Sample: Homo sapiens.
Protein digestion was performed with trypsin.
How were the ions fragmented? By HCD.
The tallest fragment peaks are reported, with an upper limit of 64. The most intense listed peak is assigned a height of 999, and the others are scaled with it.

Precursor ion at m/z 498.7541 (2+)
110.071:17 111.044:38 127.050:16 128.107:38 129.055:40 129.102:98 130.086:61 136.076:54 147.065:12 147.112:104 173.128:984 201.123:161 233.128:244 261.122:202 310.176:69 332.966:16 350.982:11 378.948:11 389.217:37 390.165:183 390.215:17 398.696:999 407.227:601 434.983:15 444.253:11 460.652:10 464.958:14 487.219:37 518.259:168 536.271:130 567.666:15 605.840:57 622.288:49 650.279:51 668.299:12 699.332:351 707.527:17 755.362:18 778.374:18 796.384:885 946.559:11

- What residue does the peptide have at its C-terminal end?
  Residue: lysine (K).

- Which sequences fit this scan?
  SLPYEPYK
Confidence: high, 99%

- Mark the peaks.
  129.102 (y1-H2O), 130.086 (y1-NH3), 136.076 (imm. Y), 147.112 (y1), 173.128 (a2), 201.123 (b2), 233.128 (int(PY-CO)), 261.122 (int(PY)), 310.176 (y2), 389.217 (y3-H2O), 390.165 (int(PYE)), 398.696 (y6++), 407.227 (y3), 487.219 (int(PYEP)), 518.259 (y4-H2O), 536.271 (y4), 650.279 (int(PYEPY)), 699.332 (y5), 778.374 (y6-H2O), 796.384 (y6)

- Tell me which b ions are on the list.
  b2.

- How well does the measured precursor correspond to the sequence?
  From the calculated m/z, 498.7555, an error of -2.8 ppm follows.

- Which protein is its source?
  Macrophage immunometabolism regulator (MACIR, Q96GV9), residues 140 to 147.

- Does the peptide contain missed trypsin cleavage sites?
  No.